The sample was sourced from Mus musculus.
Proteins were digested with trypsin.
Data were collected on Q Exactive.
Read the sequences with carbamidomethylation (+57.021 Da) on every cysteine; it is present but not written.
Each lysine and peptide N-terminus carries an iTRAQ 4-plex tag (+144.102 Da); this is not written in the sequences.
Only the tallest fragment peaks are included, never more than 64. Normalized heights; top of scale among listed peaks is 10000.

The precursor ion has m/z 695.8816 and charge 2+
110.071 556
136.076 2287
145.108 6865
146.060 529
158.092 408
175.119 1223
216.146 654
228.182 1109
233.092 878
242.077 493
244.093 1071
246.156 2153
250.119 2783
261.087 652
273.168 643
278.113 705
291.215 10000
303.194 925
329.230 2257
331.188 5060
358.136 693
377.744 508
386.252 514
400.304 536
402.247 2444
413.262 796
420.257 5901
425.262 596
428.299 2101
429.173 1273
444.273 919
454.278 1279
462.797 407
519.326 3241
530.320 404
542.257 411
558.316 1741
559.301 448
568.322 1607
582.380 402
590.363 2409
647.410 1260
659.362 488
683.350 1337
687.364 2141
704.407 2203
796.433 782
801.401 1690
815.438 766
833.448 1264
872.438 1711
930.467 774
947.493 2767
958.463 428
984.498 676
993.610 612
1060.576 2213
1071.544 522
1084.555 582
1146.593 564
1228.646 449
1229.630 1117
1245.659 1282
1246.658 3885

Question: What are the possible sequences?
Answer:
1) WLNENAVEK - 0.99

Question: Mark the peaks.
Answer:
145.108: whole tag
244.093: internal NE
291.215: y1
303.194: a1
331.188: b1
358.136: internal NEN
402.247: y2-H2O
420.257: y2
429.173: internal NENA
444.273: b2
519.326: y3
530.320: a3
558.316: b3
590.363: y4
659.362: a4
687.364: b4
704.407: y5
801.401: b5
815.438: y6-H2O
833.448: y6
872.438: b6
930.467: y7-NH3
947.493: y7
1060.576: y8

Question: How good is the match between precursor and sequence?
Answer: The calculated value is m/z 695.8821, and the resulting error is -0.7 ppm.

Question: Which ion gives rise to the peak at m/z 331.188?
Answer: Ion b1 is the peak at m/z 331.188: the first residue (W), charge 1+.

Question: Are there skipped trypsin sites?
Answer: Missed cleavages: none.

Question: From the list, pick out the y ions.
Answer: y1, y2, y3, y4, y5, y6, y7 and y8.